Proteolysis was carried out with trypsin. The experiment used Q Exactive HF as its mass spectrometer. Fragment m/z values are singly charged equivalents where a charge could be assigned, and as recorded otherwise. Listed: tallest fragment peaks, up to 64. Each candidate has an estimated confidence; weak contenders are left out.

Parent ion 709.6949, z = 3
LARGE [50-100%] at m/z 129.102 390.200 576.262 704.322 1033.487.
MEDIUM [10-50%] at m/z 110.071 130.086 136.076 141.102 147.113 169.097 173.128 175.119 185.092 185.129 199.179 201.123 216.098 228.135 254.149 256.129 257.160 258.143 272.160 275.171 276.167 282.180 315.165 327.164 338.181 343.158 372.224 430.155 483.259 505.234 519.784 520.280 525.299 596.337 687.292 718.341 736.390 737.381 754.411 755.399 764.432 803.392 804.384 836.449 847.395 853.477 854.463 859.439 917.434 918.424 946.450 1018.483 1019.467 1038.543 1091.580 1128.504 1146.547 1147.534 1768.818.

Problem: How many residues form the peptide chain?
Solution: Number of residues: 21.

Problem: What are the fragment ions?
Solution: 129.102 is y1-H2O, 130.086 is y1-NH3, 141.102 is a2, 147.113 is y1, 169.097 is b2, 173.128 is internal-IS-CO, 201.123 is internal-IS, 216.098 is internal-TN, 228.135 is internal-NL, 254.149 is internal-LTG-H2O, 257.160 is y2-H2O, 258.143 is y2-NH3, 272.160 is internal-LTG, 275.171 is y2, 282.180 is b3, 315.165 is internal-ISN, 390.200 is y3, 430.155 is internal-QGED, 483.259 is b5, 576.262 is y5, 596.337 is b6, 687.292 is y6-NH3, 704.322 is y6, 736.390 is b8-H2O, 737.381 is b8-NH3, 754.411 is b8, 803.392 is y7, 836.449 is b9-NH3, 853.477 is b9, 917.434 is y8, 1018.483 is y9, 1038.543 is b11, 1091.580 is b12-H2O, 1146.547 is y11

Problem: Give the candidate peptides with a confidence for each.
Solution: APISNLTGVQGATNVQGEDQK 99%

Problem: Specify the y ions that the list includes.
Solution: y1, y2, y3, y5, y6, y7, y8, y9 and y11.